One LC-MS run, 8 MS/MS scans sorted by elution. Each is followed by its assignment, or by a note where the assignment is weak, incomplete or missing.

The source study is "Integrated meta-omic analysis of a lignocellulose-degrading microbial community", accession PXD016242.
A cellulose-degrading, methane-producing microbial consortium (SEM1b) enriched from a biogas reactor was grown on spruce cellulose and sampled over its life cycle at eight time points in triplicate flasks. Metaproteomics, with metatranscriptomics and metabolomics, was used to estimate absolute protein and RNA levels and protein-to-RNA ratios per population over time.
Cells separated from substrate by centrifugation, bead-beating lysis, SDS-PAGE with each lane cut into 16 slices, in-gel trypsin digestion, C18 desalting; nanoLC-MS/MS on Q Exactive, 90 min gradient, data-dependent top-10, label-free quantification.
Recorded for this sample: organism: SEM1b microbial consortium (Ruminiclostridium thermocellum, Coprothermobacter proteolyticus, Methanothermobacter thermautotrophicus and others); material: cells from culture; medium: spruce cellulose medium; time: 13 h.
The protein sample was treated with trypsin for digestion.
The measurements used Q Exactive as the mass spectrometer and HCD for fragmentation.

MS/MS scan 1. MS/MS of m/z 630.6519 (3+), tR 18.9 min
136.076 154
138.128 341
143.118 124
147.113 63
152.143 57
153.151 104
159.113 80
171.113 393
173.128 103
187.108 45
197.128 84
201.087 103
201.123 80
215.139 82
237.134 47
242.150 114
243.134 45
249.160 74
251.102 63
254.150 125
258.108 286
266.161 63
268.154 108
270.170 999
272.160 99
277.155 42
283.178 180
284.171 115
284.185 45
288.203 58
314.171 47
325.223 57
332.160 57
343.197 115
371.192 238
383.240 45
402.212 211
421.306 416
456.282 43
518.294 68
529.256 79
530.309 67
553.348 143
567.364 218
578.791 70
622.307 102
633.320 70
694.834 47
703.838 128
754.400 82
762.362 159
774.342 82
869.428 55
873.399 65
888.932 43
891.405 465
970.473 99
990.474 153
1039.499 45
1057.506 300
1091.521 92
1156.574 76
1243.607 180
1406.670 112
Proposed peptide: LGAEIYSVSTDSHFVHK
Probability correct: 75%
Observed mass: 1888.934 Da
Annotated peaks: 171.113: b2, 1057.506: y9, 258.108: internal GAE, 371.192: b4, 1243.607: y11, 136.076: Y immonium, 703.838: y12^2+, 143.118: a2, 343.197: a4, 284.171: y2, 242.150: b3, 1406.670: y12, 622.307: y11^2+, 970.473: y8, 754.400: y6, 529.256: y9^2+, 1156.574: y10, 578.791: y10^2+, 530.309: y4, 147.113: y1, 266.161: y2-H2O, 869.428: y7, 694.834: y12-H2O^2+, 314.171: internal AEI, 383.240: y3, 1039.499: y9-H2O, 888.932: y16^2+

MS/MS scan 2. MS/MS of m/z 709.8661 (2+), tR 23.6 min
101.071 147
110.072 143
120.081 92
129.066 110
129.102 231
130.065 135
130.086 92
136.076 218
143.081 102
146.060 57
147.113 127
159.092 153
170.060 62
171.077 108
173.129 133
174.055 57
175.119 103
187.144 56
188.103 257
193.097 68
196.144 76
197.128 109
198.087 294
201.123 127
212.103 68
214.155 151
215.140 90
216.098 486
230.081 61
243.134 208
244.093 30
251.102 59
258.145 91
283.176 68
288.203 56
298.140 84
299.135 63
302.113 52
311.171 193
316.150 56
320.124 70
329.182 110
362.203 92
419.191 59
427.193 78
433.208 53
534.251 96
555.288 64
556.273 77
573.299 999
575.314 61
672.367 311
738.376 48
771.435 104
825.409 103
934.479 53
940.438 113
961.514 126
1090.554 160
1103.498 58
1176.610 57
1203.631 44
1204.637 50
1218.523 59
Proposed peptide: NTIEW(kyn)VVPNSQK
Probability correct: 90%
Modified residues: oxidation to kynurenine on W5
Calculated monoisotopic mass: 1417.7201 Da
Observed mass: 1417.718 Da
Annotated peaks: 573.299: y5, 216.098: b2, 672.367: y6, 198.087: b2-H2O, 188.103: a2, 129.102: y1-H2O, 243.134: internal IE, 311.171: b3-H2O, 1090.554: y9, 159.092: W immonium, 101.071: Q immonium, 147.113: y1, 961.514: y8, 329.182: b3, 197.128: internal VP, 771.435: y7, 362.203: y3, 130.086: y1-NH3, 258.145: y2-NH3, 215.140: internal TI, 427.193: internal PNSQ, 556.273: y5-NH3, 320.124: internal EW(kyn), 212.103: internal PN, 555.288: y5-H2O, 299.135: internal PNS, 419.191: internal EW(kyn)V, 187.144: internal TI-CO, 433.208: internal IEW(kyn), 302.113: internal EW(kyn)-H2O, 1204.637: y10 isotope, 1203.631: y10

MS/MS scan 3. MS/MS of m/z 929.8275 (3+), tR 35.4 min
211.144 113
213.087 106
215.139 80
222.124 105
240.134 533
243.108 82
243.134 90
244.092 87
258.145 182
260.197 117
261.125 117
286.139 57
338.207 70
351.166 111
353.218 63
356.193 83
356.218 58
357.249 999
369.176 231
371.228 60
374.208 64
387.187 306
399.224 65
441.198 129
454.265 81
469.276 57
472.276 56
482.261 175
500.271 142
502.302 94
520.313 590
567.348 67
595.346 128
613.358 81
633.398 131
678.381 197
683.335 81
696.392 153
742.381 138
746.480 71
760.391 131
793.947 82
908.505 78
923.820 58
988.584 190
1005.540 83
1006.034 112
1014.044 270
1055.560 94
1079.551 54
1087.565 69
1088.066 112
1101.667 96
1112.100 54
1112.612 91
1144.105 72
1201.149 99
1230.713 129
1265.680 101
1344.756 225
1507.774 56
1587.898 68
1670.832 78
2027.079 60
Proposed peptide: EKEILM(ox)PDIDNKNELNQLIYPIK via the M+1 peak
Probability correct: 99%
Modified residues: oxidation on M6
Calculated monoisotopic mass: 2785.4572 Da
Observed mass: 2786.461 Da (M+1 peak)
Annotated peaks: 357.249: y3, 520.313: y4, 240.134: b2-H2O, 387.187: b3, 1014.044: y17^2+, 369.176: b3-H2O, 1344.756: y11, 988.584: y8, 258.145: b2, 482.261: b4-H2O, 696.392: b6-CH4SO, 500.271: b4, 742.381: b6-H2O, 760.391: b6, 633.398: y5, 441.198: internal PDID, 1230.713: y10, 595.346: b5-H2O, 260.197: y2, 261.125: internal LM(ox), 211.144: internal PI, 1088.066: y18^2+ isotope, 1006.034: y17-NH3^2+ isotope, 213.087: internal PD, 1101.667: y9, 1055.560: y18-CH4SO^2+, 502.302: y4-H2O, 243.134: internal EI, 244.092: internal NE, 356.193: internal LNQ, 1005.540: y17-NH3^2+, 243.108: internal NQ, 793.947: y13^2+, 613.358: b5, 683.335: internal PDIDNK, 215.139: internal EI-CO, 1144.105: y19^2+, 746.480: y6, 338.207: internal EIL-H2O, 1087.565: y18^2+, 374.208: internal ILM(ox), 353.218: internal KEI-H2O, 2027.079: y17, 371.228: internal KEI, 356.218: internal EIL, 923.820: precursor-NH3^3+, 469.276: internal LNQL, 472.276: a4, 1112.100: y19-CH4SO^2+

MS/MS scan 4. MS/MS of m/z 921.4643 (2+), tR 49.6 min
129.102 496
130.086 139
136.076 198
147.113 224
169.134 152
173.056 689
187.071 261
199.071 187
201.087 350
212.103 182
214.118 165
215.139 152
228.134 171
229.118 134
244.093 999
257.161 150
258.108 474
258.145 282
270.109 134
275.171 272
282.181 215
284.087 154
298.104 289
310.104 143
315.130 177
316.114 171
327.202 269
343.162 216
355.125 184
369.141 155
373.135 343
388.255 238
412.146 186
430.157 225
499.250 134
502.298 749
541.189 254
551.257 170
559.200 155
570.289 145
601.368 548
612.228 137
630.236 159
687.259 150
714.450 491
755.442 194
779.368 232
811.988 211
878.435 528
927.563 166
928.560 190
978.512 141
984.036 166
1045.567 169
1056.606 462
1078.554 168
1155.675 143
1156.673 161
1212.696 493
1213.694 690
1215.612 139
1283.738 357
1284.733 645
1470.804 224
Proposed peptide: S(-h2o)GAEGSSEVENVIVNLQK
Probability correct: 30%
Other contenders: SGAE(-h2o)GSSEVENVIVNLQK (confidence 25%); SGAEGS(-h2o)SEVENVIVNLQK (confidence 15%); SGAEGSS(-h2o)EVENVIVNLQK (confidence 15%)
Too few site-determining ions to place the modification firmly.
Observed mass: 1840.914 Da
Annotated peaks under the best match: 502.298: y4, 601.368: y5, 878.435: y17-NH3^2+, 129.102: y1-H2O, 714.450: y6, 258.108: internal GAE, 1056.606: y9, 258.145: y2-NH3, 275.171: y2, 327.202: internal NVI, 388.255: y3, 147.113: y1, 343.162: internal VEN, 928.560: y8 isotope, 315.130: internal GAEG, 927.563: y8, 1156.673: y10 isotope, 257.161: y2-H2O, 687.259: b8, 1155.675: y10, 130.086: y1-NH3

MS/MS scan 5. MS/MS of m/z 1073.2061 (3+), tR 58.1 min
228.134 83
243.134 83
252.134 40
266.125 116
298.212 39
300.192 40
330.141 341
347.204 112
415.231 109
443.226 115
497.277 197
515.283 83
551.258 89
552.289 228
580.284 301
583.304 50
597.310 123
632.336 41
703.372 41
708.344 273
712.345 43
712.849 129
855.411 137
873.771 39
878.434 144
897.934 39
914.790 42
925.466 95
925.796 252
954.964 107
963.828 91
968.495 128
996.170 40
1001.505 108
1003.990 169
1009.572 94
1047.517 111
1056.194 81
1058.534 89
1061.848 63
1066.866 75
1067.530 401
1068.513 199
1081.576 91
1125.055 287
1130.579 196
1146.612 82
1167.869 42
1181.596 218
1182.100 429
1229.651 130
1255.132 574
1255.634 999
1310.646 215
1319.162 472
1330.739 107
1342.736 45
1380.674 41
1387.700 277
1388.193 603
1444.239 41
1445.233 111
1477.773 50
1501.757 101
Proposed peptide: SQNLHQFIIEVNQLEEEGDRLFTEATR via the M+1 peak
Probability correct: 90%
Modified residues: none
Calculated monoisotopic mass: 3215.5847 Da
Observed mass: 3216.596 Da (M+1 peak)
Annotated peaks: 1255.634: y21^2+ isotope, 1388.193: y23^2+ isotope, 1255.132: y21^2+, 1319.162: y22^2+, 1182.100: y20^2+ isotope, 330.141: b3, 580.284: b5, 1125.055: y19^2+, 1387.700: y23^2+, 708.344: b6, 552.289: a5, 1181.596: y20^2+, 1310.646: y22-NH3^2+, 1068.513: y18^2+, 497.277: y8^2+, 1003.990: y17^2+, 855.411: b7, 712.849: y12^2+ isotope, 968.495: b8, 266.125: internal HQ, 443.226: b4, 347.204: y3, 415.231: a4, 1081.576: b9, 228.134: internal NL, 243.134: internal IE, 1066.866: precursor-H2O^3+, 583.304: y10^2+, 712.345: y12^2+, 703.372: b12-H2O^2+, 1444.239: y24^2+

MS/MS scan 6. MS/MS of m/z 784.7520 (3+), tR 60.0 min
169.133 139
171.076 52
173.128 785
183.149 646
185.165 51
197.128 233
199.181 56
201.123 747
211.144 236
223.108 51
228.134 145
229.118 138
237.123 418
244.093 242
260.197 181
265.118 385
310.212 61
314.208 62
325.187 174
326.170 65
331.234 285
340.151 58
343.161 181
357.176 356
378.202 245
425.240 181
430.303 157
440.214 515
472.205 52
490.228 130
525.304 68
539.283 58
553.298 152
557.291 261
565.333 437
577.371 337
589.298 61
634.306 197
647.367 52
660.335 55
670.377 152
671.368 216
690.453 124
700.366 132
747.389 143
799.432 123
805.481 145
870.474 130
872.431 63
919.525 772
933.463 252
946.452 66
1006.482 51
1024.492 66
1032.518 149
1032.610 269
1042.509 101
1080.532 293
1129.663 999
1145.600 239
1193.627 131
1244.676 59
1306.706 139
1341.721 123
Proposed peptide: TVLN(deam)QIDSTSYPINDIFVALK
Probability correct: 50%
Other contenders: TVLNQ(deam)IDSTSYPINDIFVALK (confidence 50%)
Too few site-determining ions to place the modification firmly.
Observed mass: 2351.234 Da
Annotated peaks under the best match: 1129.663: y10, 173.128: a2, 919.525: y8, 201.123: b2, 183.149: internal PI-CO, 440.214: internal PIND, 565.333: y10^2+, 357.176: internal LN(deam)Q, 577.371: y5, 331.234: y3, 1032.610: y9, 557.291: b5, 244.093: internal N(deam)Q, 211.144: internal PI, 343.161: internal IND, 260.197: y2, 325.187: internal PIN, 430.303: y4, 670.377: b6, 553.298: internal PINDI, 228.134: internal IN, 805.481: y7, 229.118: internal LN(deam), 700.366: internal PINDIF, 490.228: internal NDIF, 690.453: y6, 1042.509: b10-H2O, 872.431: b8, 314.208: b3, 539.283: b5-H2O, 472.205: internal N(deam)QID

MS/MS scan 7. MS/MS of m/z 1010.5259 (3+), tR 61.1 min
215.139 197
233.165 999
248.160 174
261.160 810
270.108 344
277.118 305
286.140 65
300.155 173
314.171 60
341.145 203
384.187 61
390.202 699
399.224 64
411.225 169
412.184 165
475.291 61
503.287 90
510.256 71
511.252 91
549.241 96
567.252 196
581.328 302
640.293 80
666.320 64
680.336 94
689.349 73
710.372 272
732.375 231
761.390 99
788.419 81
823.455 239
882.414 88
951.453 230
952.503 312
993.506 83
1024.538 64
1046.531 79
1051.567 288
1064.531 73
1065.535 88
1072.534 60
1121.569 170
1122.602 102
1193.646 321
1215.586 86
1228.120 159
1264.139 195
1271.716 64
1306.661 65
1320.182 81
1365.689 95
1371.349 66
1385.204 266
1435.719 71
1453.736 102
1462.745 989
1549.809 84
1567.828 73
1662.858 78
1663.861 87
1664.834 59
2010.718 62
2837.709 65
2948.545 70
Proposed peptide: LFELADVVLDNHSIPGDAAVEIEGLYTK via the M+1 peak
Probability correct: 98%
Modified residues: none
Calculated monoisotopic mass: 3027.5441 Da
Observed mass: 3028.556 Da (M+1 peak)
Annotated peaks: 233.165: a2, 1462.745: y14, 261.160: b2, 390.202: b3, 270.108: internal PGD, 1193.646: y11, 952.503: y8, 277.118: internal FE, 581.328: y5, 1051.567: y9, 710.372: y6, 823.455: y7, 341.145: internal PGDA, 248.160: y2, 300.155: internal LAD, 411.225: y3, 412.184: internal PGDAA, 1228.120: y23^2+, 1122.602: y10, 1453.736: b13, 1365.689: y13, 511.252: internal PGDAAV, 503.287: b4, 1663.861: b15, 1320.182: y25^2+, 788.419: b7, 1662.858: y16, 689.349: b6, 1435.719: b13-H2O, 286.140: internal ADV, 399.224: internal LADV, 475.291: a4, 314.171: internal ELA

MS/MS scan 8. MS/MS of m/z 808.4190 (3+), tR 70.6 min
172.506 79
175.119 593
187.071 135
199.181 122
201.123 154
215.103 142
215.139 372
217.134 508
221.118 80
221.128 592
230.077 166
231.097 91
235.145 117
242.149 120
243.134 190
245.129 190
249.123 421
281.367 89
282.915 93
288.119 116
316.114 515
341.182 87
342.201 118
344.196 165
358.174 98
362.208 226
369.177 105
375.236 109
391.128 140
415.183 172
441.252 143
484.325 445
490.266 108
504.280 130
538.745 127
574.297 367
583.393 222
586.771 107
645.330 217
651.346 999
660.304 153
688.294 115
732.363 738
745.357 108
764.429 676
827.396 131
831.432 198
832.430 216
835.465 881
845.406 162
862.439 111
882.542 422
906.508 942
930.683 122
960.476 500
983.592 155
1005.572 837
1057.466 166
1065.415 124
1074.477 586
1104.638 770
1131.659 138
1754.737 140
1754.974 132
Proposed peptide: ELIM(ox)ENVDNPFVVAALFTIDR via the M+1 peak
Probability correct: 98%
Modified residues: oxidation on M4
Calculated monoisotopic mass: 2421.2250 Da
Observed mass: 2422.235 Da (M+1 peak)
Annotated peaks: 651.346: y5, 906.508: y8, 835.465: y7, 1005.572: y9, 1104.638: y10, 764.429: y6, 175.119: y1, 221.128: internal FT-CO, 1074.477: b9, 217.134: internal PF-CO, 249.123: internal FT, 215.139: a2, 362.208: internal LFT, 243.134: b2, 245.129: internal PF, 230.077: internal DN, 344.196: internal PFV, 845.406: b7, 215.103: internal VD, 391.128: internal M(ox)EN, 827.396: b7-H2O, 504.280: y4, 242.149: internal VAA